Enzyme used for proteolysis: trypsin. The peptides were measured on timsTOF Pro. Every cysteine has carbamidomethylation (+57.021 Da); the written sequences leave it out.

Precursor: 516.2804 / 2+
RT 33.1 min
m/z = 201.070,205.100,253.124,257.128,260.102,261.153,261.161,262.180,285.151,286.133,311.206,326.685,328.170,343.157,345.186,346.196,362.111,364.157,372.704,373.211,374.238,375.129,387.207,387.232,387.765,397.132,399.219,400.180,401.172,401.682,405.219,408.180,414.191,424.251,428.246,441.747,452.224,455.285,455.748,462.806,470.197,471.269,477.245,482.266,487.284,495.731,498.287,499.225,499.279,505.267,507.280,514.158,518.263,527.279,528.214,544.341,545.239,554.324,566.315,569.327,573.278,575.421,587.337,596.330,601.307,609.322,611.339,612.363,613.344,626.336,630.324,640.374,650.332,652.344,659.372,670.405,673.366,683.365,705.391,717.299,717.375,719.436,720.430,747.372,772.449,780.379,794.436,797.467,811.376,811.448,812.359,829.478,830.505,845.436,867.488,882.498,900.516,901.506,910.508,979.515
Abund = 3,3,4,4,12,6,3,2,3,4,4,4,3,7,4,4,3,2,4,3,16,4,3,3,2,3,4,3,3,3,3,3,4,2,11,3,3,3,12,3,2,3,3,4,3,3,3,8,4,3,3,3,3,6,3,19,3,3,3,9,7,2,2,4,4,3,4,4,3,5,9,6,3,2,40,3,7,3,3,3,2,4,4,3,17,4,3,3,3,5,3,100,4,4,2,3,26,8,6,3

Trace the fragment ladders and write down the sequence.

The neutral mass calculated from the precursor m/z 516.2804 and charge 2+ is 1030.546 Da.

Beginning at water plus a proton (19.018), read the y ions from the C-terminus:
y2 261.153: +242.135 = a gap that could be E + L/I, or K + N
y3 374.238: +113.085 = L/I
y5 544.341: +170.103 = a gap that could be A + V, or G + L/I
y6 659.372: +115.031 = D
y7 772.449: +113.077 = L/I
y8 829.478: +57.029 = G
y9 900.516: +71.038 = A
What is left from the last y ion to MH+: 131.04 = M

Here is the b series, read from the N-terminus and starting from a proton (1.007):
b(n) 260.102: +259.095 = a gap that could be C(+57.02) + V, or M + Q
b(n) 545.239: +285.137 = a gap that could be E + R, or V + W

b 545.239 plus y 544.341 differs from the neutral mass plus two protons by 57.02 = G
b 545.239 plus y 374.238 differs from the neutral mass plus two protons by 113.08 = L/I

That gives MAGLDGLL(242.135 Da); these steps do not settle the rest. Any L could be I.

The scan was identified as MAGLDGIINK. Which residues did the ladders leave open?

242.135: NK, 242.138 by calculation
Its calculated mass is 1030.548 Da, and the precursor gives 1030.546.

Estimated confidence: almost certain
Interpreted peaks: b3+ 260.102; y2+ 261.153; int GLDG 343.157; y3+ 374.238; int LDGI 399.219; y9-H2O++ 441.747; b5-H2O+ 470.197; p-H2O++ 507.280; y5+ 544.341; b6+ 545.239; y6+ 659.372; y7+ 772.449; y8-H2O+ 811.448; y8+ 829.478; y9-H2O+ 882.498; y9+ 900.516